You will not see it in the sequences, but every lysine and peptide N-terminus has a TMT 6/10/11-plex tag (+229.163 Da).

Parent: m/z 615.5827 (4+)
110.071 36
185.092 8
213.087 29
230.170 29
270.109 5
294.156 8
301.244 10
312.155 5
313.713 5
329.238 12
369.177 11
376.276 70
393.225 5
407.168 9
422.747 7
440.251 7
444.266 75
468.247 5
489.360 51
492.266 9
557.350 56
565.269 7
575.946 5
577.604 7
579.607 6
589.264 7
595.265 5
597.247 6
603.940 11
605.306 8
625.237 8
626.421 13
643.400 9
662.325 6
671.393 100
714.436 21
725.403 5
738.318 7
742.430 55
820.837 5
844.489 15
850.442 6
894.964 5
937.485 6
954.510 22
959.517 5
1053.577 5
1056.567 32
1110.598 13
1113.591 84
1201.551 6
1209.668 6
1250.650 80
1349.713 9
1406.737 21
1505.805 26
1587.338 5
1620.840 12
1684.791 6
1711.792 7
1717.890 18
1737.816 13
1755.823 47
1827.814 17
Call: VDINAPDVGVHGPDW[Dioxidation]HLK (good, 90%)
Modifications: dioxidation on W15; Chemical formula: C105[13C]8H173N27[15N]2O32; Matched intensity: 84%; Cleavages seen: 17 of 17; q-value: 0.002; Order not shown by the fragments: none
Matched peaks:
* 671.393 = b_4
* 1113.591 = y_7
* 1250.650 = y_8
* 444.266 = b_2
* 376.276 = y_1
* 557.350 = b_3
* 742.430 = b_5
* 489.360 = y_2
* 110.071 = imm H
* 1056.567 = y_6
* 230.170 = cleaved tag
* 213.087 = int PD
* 1505.805 = y_11
* 954.510 = b_7
* 714.436 = a_5
* 1406.737 = y_10
* 1717.890 = y_13
* 844.489 = y_4
* 626.421 = y_3
* 1110.598 = b_9
* 1620.840 = y_12
* 329.238 = b_1
* 369.177 = int PDVG
* 301.244 = a_1
* 643.400 = a_4
* 1349.713 = y_9
* 407.168 = int HGPD
* 185.092 = int PD-CO
* 605.306 = int PDVGVH
* 294.156 = int GVH
* 422.747 = y_4^2
* 937.485 = b_7-NH3
* 1209.668 = b_10
* 850.442 = y_13-H2O^2
* 312.155 = int PDV
* 468.247 = int PDVGV
* 1053.577 = b_8
* 393.225 = int VGVH
* 959.517 = y_5
* 894.964 = y_14^2
* 270.109 = int GPD
* 313.713 = y_3^2
* 725.403 = b_5-NH3

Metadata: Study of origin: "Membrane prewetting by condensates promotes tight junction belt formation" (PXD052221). The sample was prepared from Canis lupus familiaris. The sample: strain: MDCK-II. Protease: trypsin. Instrument used: Orbitrap Fusion Lumos.